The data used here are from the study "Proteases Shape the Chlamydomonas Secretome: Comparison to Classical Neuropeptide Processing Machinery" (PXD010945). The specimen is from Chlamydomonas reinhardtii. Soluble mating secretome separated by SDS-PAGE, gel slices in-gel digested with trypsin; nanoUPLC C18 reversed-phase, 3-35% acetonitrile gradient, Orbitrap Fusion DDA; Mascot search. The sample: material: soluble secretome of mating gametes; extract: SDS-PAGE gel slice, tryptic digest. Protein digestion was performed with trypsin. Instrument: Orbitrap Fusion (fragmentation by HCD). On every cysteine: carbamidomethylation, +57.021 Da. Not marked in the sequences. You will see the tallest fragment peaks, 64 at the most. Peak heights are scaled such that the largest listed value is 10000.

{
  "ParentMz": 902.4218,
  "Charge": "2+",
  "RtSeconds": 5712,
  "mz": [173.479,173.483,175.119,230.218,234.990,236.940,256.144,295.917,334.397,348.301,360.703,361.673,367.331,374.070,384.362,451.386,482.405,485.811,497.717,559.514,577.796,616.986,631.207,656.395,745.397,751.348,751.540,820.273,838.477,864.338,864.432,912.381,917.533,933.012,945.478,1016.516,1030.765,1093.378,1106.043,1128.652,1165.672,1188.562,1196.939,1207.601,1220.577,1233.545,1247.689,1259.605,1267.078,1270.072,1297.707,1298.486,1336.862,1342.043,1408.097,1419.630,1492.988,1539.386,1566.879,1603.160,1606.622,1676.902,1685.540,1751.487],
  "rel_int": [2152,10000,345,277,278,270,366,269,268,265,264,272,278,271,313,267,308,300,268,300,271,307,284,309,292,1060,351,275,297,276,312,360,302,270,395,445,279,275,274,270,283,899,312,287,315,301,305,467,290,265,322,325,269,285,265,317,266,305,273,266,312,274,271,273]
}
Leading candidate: ALAECAGDAEAAAEWLR
P(correct): 0.90
Runners-up: n/a
Monoisotopic mass: 1802.8257 Da
Matched intensity: 10%
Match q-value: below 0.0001
Peak labels:
175.119	y1
745.397	y6
945.478	y8
1016.516	y9
1188.562	y11
1259.605	y12
1419.630	y13